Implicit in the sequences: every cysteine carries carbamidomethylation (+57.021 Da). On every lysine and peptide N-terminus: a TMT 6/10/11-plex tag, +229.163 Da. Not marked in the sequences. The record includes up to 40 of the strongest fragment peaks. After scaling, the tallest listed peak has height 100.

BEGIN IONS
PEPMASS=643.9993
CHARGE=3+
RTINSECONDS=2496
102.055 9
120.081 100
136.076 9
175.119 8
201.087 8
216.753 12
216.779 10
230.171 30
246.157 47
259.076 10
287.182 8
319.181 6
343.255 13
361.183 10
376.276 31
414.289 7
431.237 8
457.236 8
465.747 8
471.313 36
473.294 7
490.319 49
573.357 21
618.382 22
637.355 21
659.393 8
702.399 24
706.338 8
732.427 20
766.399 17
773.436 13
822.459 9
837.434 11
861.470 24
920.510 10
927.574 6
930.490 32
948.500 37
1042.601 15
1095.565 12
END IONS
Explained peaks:
- y1, 175.119
- y6, 706.338
- b1, 343.255
- b2, 414.289
- b5, 659.393
- b6, 822.459
- immonium E, 102.055
- immonium Y, 136.076
- whole tag, 230.171
What it could be:
1. IATSGYMTGIEVDSTR: 0.90
Mods: only the fixed ones
Elemental formula: C79[13C]4H137N20[15N]O29S
Backbone bonds with an ion: 6 of 15
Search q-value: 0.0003
Protein match: E3 ubiquitin-protein ligase (Dtx3l, D3Z8X6)
Residues: 430-445
Apparently also in the isolation window: IQFNESFAEM[+15.9949]NK [z=3] - y1 376.276, b2 471.313, y2 490.319, b3 618.382, y3 637.355, b4 732.427, y4 766.399, y5 837.434, b5 861.470, b6 948.500, b7 1095.565

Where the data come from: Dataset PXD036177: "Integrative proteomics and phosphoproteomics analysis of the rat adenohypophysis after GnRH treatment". organism=Rattus norvegicus. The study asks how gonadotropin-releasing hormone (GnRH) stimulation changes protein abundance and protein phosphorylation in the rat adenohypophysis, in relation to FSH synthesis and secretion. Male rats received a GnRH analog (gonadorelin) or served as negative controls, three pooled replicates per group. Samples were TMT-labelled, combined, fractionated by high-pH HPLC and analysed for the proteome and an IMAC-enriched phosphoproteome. Experimental condition: material: adenohypophysis; multiplexed conditions: negative control and GnRH (gonadorelin) treated. Protease for the digest: trypsin. MS/MS on Q Exactive HF, fragmentation by HCD.